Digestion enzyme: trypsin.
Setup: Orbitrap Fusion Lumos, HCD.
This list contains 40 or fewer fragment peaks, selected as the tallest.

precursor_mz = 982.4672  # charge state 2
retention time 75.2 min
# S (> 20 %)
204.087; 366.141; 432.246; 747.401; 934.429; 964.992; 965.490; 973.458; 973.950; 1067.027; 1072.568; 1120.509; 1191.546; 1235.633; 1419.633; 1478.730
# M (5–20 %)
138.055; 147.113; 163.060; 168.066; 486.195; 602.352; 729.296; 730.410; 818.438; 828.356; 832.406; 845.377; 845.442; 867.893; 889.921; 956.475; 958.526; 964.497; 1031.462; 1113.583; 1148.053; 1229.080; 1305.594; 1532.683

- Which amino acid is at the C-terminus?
  Lysine [K].

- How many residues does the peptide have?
  Residues: 18.

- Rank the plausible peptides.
  NADGQGWYNLDQGLN(deam)GIK
Estimated probability: 90%

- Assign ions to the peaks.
  y1 at 147.113; y4 at 432.246; y6 at 602.352; y7 at 730.410; y8 at 845.442; y9 at 958.526; y10 at 1072.568; y11 at 1235.633; y13 at 1478.730; y15^2 at 832.406; y16^2 at 889.921; b5 at 486.195; b7 at 729.296; b14 at 1532.683; prec-18^2 at 973.458; prec-17^2 at 973.950

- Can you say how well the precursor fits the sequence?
  Against the calculated m/z of 982.4609, the error is +6.5 ppm.

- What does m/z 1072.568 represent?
  The ion observed at m/z 1072.568 is y10. It represents the last 10 residues (NLDQGLNGIK), charge 1+.

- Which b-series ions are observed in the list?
  b5, b7 and b14.

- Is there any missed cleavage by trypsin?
  No, none.